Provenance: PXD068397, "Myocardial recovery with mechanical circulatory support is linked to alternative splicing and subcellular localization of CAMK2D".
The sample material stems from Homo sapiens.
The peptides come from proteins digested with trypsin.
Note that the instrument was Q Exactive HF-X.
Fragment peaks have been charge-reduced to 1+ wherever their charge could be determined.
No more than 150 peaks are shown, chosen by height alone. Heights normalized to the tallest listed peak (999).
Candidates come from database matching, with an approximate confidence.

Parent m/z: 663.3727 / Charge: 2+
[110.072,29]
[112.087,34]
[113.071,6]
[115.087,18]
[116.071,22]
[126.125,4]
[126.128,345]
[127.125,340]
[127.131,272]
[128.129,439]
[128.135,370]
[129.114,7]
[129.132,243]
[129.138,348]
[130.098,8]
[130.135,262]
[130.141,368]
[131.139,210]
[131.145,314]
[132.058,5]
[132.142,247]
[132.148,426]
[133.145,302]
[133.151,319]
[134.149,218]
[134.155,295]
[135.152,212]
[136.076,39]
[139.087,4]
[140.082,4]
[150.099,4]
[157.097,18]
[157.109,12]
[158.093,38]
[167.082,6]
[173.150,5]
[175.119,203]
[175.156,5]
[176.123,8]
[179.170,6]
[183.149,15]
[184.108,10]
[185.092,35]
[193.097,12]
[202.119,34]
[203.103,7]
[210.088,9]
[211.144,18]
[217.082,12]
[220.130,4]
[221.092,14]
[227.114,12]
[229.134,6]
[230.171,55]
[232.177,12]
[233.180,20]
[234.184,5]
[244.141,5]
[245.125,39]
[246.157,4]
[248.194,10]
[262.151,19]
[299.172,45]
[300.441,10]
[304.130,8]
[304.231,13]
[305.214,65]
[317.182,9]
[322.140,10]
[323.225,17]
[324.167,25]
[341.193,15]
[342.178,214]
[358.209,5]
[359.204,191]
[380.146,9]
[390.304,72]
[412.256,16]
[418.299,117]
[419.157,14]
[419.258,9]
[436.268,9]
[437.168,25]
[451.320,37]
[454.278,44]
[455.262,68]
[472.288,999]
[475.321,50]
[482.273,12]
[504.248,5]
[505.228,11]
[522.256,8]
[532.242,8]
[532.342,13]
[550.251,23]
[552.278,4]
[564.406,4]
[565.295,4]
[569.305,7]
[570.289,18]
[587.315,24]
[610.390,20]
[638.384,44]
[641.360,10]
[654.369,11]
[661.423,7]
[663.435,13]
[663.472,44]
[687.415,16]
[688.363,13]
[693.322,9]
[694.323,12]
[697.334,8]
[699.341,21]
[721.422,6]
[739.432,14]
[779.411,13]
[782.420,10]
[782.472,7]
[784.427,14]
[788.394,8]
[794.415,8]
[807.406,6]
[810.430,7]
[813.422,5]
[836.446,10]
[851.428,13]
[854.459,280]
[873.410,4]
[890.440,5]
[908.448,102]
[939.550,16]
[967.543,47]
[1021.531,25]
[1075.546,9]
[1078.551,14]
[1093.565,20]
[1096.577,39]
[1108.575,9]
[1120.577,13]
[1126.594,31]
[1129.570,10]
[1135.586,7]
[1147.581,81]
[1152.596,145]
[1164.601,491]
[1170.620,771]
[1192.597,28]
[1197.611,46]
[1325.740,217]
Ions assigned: 175.12: y1 +R, 262.15: y2 +S, 359.20: y3 +P, 472.29: y4 +L, 587.32: y5 +D, 688.36: y6 +T, 851.43: y7 +Y, 908.45: y8 +G, 418.30: b1 +(tmtpro)-I, 475.32: b2 +G, 638.38: b3 +Y, 739.43: b4 +T, 854.46: b5 +D, 967.54: b6 +L, 157.11: y1-H2O, 158.09: y1-NH3, 244.14: y2-H2O, 245.13: y2-NH3, 341.19: y3-H2O, 342.18: y3-NH3, 454.28: y4-H2O, 455.26: y4-NH3, 569.31: y5-H2O, 570.29: y5-NH3, 890.44: y8-H2O, 721.42: b4-H2O, 836.45: b5-H2O, 390.30: a1, 610.39: a3, 939.55: a6, 654.37: precursor-H2O^2, 1325.74: precursor, 157.10: internal-PS-CO, 167.08: internal-PS-H2O, 183.15: internal-LP-CO, 185.09: internal-PS, 193.10: internal-GY-CO, 211.14: internal-LP, 217.08: internal-TD, 221.09: internal-GY, 304.13: internal-GYT-H2O, 322.14: internal-GYT, 380.15: internal-YTD, 437.17: internal-GYTD, 112.09: imm. R-NH3, 129.11: imm. R, 136.08: imm. Y, 305.21: tag ion, 126.13: reporter ion, 126.13: reporter ion, 127.13: reporter ion, 127.13: reporter ion, 128.13: reporter ion, 128.14: reporter ion, 129.13: reporter ion, 129.14: reporter ion, 130.14: reporter ion, 130.14: reporter ion, 131.14: reporter ion, 131.15: reporter ion, 132.14: reporter ion, 132.15: reporter ion, 133.15: reporter ion, 133.15: reporter ion, 134.15: reporter ion, 134.16: reporter ion, 135.15: reporter ion, 176.12: y1 iso1
Hits:
1. (tmtpro)-IGYTDLPSR, 0.99
PTMs: a TMTpro tag on the N-terminus
Chemical formula: C53[13C]7H97N13[15N]2O18
Cleavages seen: 8 of 8
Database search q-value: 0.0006
Specificity: one end was not made by the enzyme